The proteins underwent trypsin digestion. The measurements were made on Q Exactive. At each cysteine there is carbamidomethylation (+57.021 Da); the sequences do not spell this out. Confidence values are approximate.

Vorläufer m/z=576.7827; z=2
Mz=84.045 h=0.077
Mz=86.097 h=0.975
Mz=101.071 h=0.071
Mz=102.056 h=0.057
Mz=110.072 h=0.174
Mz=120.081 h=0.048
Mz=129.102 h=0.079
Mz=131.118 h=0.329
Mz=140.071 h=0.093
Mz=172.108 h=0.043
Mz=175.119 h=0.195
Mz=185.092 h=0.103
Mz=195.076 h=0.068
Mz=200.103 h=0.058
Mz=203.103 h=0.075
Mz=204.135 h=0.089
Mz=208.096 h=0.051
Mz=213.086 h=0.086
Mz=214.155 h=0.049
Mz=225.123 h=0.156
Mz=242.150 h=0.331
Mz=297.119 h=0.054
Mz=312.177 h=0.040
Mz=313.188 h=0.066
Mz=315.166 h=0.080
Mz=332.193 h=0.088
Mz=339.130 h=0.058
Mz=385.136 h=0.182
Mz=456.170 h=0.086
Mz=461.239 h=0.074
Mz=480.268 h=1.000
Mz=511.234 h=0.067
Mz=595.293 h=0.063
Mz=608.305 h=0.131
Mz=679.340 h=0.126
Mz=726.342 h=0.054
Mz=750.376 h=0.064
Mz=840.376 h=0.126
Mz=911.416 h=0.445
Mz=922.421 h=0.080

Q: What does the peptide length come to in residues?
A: 10 residues long.

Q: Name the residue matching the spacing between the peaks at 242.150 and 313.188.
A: Here the gap is 71.038, a match for alanine (A) with its residue mass of 71.037.

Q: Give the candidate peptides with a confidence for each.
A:
1) IQANMDPAHR, near certain

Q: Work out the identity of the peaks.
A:
* 84.045 = Q-NH3 immonium
* 86.097 = L/I immonium
* 101.071 = Q immonium
* 110.072 = H immonium
* 172.108 = QA-CO internal
* 175.119 = y1
* 185.092 = DP-CO internal
* 200.103 = QA internal
* 213.086 = DP internal
* 214.155 = a2
* 225.123 = b2-NH3
* 242.150 = b2
* 312.177 = y2
* 313.188 = b3
* 480.268 = y4
* 511.234 = y9-H2O++
* 595.293 = y5
* 726.342 = y6
* 840.376 = y7
* 911.416 = y8
Further peaks fit a co-eluting peptide: ETGDAAFEQGK [z=2] - y2 204.135, y3 332.193, y4 461.239, y5 608.305, y6 679.340, y7 750.376, y9 922.421